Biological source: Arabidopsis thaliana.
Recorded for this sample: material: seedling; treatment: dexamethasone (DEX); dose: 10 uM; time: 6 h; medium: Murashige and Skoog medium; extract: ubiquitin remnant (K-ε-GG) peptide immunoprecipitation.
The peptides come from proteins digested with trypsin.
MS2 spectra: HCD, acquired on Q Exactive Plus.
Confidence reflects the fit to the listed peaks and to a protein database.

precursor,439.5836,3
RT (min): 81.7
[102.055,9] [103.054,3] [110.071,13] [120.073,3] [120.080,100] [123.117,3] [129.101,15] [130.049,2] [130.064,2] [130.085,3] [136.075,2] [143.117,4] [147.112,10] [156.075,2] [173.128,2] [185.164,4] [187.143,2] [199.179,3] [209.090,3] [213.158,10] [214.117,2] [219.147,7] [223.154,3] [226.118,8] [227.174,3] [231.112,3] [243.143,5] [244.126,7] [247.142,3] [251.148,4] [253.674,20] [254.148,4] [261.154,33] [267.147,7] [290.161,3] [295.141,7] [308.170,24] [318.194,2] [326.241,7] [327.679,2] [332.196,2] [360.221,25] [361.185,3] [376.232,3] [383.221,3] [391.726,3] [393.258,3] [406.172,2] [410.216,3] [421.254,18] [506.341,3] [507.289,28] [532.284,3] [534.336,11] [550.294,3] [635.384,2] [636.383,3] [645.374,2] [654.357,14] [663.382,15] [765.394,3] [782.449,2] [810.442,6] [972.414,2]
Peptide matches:
1. GLHLLEFFVNK	0.99
Mods: none | Bonds covered: 8 of 10 | Residues the ladder does not order: G1-H3
Annotated peaks: immonium F = 120.08, y2 = 261.15, y4 = 507.29, y3 = 360.22, b3 = 308.17, b4 = 421.25, y1-H2O = 129.10, b6 = 663.38, y5 = 654.36, immonium H = 110.07, b5 = 534.34, y1 = 147.11, immonium E = 102.06, internal FF-CO = 267.15, y2-NH3 = 244.13, internal FV-CO = 219.15, internal FF = 295.14, b7 = 810.44, y2-H2O = 243.14, y4++ = 254.15, internal LH = 251.15, a2 = 143.12, y1-NH3 = 130.09, a4 = 393.26, internal LL = 227.17, internal LL-CO = 199.18, b3-H2O = 290.16, a5 = 506.34, internal FV = 247.14, y6-H2O = 765.39, internal LH-CO = 223.15, internal FVN = 361.19, b6-H2O = 645.37, internal VN = 214.12, a7 = 782.45, b6++ = 332.20, y5++ = 327.68, a6 = 635.38